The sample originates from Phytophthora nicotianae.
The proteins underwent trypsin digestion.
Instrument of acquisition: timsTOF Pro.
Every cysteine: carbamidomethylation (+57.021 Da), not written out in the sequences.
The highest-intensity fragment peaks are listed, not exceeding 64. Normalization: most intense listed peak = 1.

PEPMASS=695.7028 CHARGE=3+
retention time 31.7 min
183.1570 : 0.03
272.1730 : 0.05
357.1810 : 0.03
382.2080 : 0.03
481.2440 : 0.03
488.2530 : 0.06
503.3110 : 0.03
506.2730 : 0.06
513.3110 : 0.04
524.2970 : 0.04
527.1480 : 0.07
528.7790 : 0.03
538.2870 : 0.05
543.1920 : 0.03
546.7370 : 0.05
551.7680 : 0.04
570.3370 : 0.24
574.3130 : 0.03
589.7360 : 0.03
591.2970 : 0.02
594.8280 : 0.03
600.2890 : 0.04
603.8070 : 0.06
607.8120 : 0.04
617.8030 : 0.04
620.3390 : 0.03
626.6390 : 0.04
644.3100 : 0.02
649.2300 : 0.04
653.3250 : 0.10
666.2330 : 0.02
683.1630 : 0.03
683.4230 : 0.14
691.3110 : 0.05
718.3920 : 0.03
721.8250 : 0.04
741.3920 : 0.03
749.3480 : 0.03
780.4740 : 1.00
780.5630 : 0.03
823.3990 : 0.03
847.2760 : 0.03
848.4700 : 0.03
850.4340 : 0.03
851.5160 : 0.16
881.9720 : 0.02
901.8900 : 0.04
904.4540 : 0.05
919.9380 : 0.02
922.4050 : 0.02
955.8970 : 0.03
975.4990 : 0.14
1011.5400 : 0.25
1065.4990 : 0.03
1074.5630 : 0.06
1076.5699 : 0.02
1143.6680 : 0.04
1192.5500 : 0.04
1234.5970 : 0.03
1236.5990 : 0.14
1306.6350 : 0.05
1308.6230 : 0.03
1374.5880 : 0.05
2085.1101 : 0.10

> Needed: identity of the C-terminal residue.
R, arginine.

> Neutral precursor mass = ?
Multiplying (m/z − 1.00728) by 3 gives a neutral mass of 2084.087 Da.

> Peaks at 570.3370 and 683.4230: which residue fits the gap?
Gap 113.0860: leucine or isoleucine (L/I), residue mass 113.0841.

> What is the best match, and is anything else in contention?
LGADPHALEAVCAPLGLQPR
Conf.: 99%
Other candidates: nothing close

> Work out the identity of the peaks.
272.1730: y2, 357.1810: b4, 488.2530: b10(2+), 506.2730: y9(2+), 513.3110: y4, 528.7790: b11-H2O(2+), 570.3370: y5, 591.2970: b6, 617.8030: b12(2+), 644.3100: b7-H2O, 653.3250: b13(2+), 683.4230: y6, 780.4740: y7, 851.5160: y8, 904.4540: b9, 975.4990: b10, 1011.5400: y9, 1074.5630: b11, 1234.5970: b12, 2085.1101: precursor

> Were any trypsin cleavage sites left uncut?
No.